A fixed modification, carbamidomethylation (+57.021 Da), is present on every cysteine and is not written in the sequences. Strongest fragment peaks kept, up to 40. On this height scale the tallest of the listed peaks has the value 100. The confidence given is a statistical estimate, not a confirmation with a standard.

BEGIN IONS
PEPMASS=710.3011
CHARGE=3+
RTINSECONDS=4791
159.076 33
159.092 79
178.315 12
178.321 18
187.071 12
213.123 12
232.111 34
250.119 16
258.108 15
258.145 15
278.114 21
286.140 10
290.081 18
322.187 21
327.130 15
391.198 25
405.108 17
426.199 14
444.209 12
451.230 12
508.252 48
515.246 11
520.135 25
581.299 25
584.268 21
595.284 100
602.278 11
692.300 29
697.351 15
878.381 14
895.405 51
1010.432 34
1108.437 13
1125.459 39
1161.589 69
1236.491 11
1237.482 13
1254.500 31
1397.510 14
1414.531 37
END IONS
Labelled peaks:
mz,ion
159.076,b2
159.092,Imm-W
187.071,internal-GE
258.108,internal-GEA
258.145,b3
286.140,internal-VGE
290.081,internal-CE
322.187,y2
405.108,internal-CED
426.199,b5-H2O
444.209,b5
451.230,y3
508.252,y4
515.246,b6
520.135,internal-CEDD
584.268,b7-H2O
595.284,y5
602.278,b7
692.300,y6-NH3
697.351,b8-H2O
878.381,y7-NH3
895.405,y7
1010.432,y8
1108.437,y9-NH3
1125.459,y9
1236.491,y10-H2O
1237.482,y10-NH3
1254.500,y10
1397.510,y11-NH3
1414.531,y11
Putative peptide: SAVGEASICEDDWNSGERF
How sure: 0.99
Chemical formula: C88H129N25O35S | Mass error: +0.5 ppm | Cleavages seen: 14 of 18 | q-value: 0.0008 | Protein: Immunoglobulin heavy constant mu (IGHM, P01871) | Protein positions: 283-301 | Organism: Homo sapiens | Measured neutral mass: 2127.881 Da | Stretches of unproven order: S1-A2, G4-E5, W13-N14, R18-F19

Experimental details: Sampled organism(s): Homo sapiens. Protein digestion was performed with chymotrypsin. The fragmentation method was HCD.